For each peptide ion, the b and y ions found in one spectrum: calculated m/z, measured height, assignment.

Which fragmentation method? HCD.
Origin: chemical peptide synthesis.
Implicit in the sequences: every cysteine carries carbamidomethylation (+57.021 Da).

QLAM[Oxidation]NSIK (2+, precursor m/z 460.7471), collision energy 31
147.113 79 y1
242.150 10 b2
260.197 20 y2
304.657 7 y5^2
313.187 3 b3
340.176 30 y6^2
347.229 20 y3
396.718 4 y7^2
461.272 50 y4
608.307 48 y5
679.344 100 y6
774.381 1 b7
792.428 11 y7

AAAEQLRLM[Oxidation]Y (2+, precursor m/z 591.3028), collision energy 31
143.081 100 b2
182.081 57 y1
214.119 49 b3
343.161 18 b4
370.706 8 b7^2
420.226 7 y6^2
427.248 4 b8^2
442.201 13 y3
471.220 6 b5
484.747 4 y7^2
500.766 3 b9^2
520.266 5 y8^2
584.304 4 b6
598.302 59 y4
711.386 69 y5
740.405 26 b7
839.444 89 y6
853.489 15 b8
968.487 52 y7
1000.524 7 b9
1039.524 54 y8
1110.561 4 y9

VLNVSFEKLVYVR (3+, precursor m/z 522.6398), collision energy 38
175.119 52 y1
213.160 34 b2
274.187 12 y2
327.203 16 b3
389.253 8 y6^2
437.251 48 y3
453.774 3 y7^2
527.308 20 y8^2
536.319 62 y4
570.824 51 y9^2
620.358 18 y10^2
649.403 82 y5
660.372 3 b6
677.380 27 y11^2
733.922 11 y12^2
777.498 73 y6
906.541 56 y7
917.509 3 b8
1053.609 44 y8
1140.641 100 y9
1239.710 7 y10

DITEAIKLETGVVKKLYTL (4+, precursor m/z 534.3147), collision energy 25
229.118 7 b2
559.350 3 y15^3
602.364 5 y16^3
636.047 100 y17^3

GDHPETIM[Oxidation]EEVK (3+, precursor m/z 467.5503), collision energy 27
147.113 18 y1
173.056 1 b2
246.181 16 y2
310.115 17 b3
319.132 7 b6^2
326.155 9 y5^2
375.224 6 y3
375.674 1 b7^2
382.697 6 y6^2
504.266 31 y4
513.714 2 b9^2
536.210 13 b5
637.258 65 b6
651.302 100 y5
750.342 17 b7
764.386 7 y6
897.377 2 b8

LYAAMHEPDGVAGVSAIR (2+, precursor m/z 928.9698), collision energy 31
175.119 5 y1
277.155 7 b2
348.192 13 b3
419.229 8 b4
446.272 3 y4
550.269 2 b5
602.362 4 y6
654.339 14 y13^2
673.399 6 y7
687.328 13 b6
719.859 5 y14^2
755.378 5 y15^2
772.468 1 y8
790.896 8 y16^2
816.371 23 b7
829.489 26 y9
872.428 4 y17^2
944.516 3 y10
1028.451 2 b9
1041.569 100 y11
1170.611 27 y12
1184.541 2 b11
1307.670 23 y13
1411.667 1 b14
1438.711 7 y14
1509.748 3 y15

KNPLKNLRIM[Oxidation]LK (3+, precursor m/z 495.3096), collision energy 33
147.113 13 y1
243.145 19 b2
260.197 7 y2
407.232 2 y3
452.276 3 y7^2
453.282 3 b4
516.323 17 y8^2
520.316 3 y4
572.865 12 y9^2
581.377 5 b5
612.866 12 b10^2
621.392 100 y10^2
669.408 4 b11^2
676.417 2 y5
678.413 26 y11^2
789.502 3 y6
903.544 13 y7
1031.639 12 y8
1144.724 4 y9

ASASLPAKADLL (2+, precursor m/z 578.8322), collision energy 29
132.102 26 y1
159.076 12 b2
230.114 5 b3
245.186 11 y2
317.146 13 b4
364.221 9 y7^2
420.763 3 y8^2
430.230 8 b5
456.743 9 b10^2
527.282 3 b6
559.345 7 y5
630.382 4 y6
727.435 100 y7
797.452 1 b9
840.519 7 y8
912.479 22 b10
927.551 8 y9
998.588 4 y10
1025.563 10 b11

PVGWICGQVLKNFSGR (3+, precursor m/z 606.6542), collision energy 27
175.119 2 y1
197.128 17 b2
254.150 7 b3
319.172 2 y3
354.693 2 y6^2
411.235 1 y7^2
440.229 6 b4
460.769 1 y8^2
466.241 2 y4
553.313 6 b5
580.284 7 y5
633.325 16 y11^2
689.867 25 y12^2
708.379 5 y6
713.344 1 b6
782.906 8 y13^2
811.417 100 y14^2
821.463 5 y7
860.951 19 y15^2
898.424 2 b8
920.531 2 y8
997.492 2 b9
1048.590 1 y9
1105.611 3 y10
1265.642 3 y11

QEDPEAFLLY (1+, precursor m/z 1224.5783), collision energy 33
258.108 16 b2
295.165 12 y2
373.135 55 b3
470.188 6 b4
599.231 16 b5
670.268 66 b6
817.336 100 b7
852.450 12 y7
930.420 69 b8
1043.504 18 b9

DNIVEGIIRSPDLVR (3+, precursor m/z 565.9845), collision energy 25
230.077 36 b2
343.161 14 b3
387.271 2 y3
421.746 2 y7^2
442.230 3 b4
478.288 3 y8^2
534.830 2 y9^2
563.341 26 y10^2
627.862 72 y11^2
677.396 100 y12^2
686.383 1 y6
733.938 37 y13^2

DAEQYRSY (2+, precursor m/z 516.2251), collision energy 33
182.081 35 y1
187.071 71 b2
269.113 14 y2
316.114 14 b3
358.672 1 y5^2
425.214 39 y3
444.173 3 b4
588.278 96 y4
716.336 100 y5
763.337 7 b6
845.379 82 y6
850.369 5 b7
916.416 2 y7